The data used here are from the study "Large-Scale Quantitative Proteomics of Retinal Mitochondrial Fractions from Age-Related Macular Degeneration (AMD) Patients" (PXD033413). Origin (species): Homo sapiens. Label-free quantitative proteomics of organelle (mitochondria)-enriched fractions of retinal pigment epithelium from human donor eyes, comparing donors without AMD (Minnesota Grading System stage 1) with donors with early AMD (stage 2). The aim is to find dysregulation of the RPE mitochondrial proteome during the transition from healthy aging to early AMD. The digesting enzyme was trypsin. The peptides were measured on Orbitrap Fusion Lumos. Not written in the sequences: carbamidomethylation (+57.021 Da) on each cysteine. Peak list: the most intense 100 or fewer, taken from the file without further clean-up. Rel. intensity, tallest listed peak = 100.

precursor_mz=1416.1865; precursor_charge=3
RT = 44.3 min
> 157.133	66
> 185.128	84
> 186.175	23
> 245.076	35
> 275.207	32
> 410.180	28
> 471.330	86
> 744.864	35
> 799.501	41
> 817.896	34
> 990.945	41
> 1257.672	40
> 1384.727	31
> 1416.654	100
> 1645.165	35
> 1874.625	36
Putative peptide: LAADEDDDDDDEEDDDEDDDDDDFDDEEAEEKAPVKK
ID confidence: 0.60
Alternative assignments: something unlisted (0.40)
Measured neutral mass: 4245.538 Da
What each peak is: 157.133 is a2; 185.128 is b2; 245.076 is DE internal; 275.207 is y2; 471.330 is y4; 799.501 is y7; 817.896 is y14(2+); 1257.672 is y11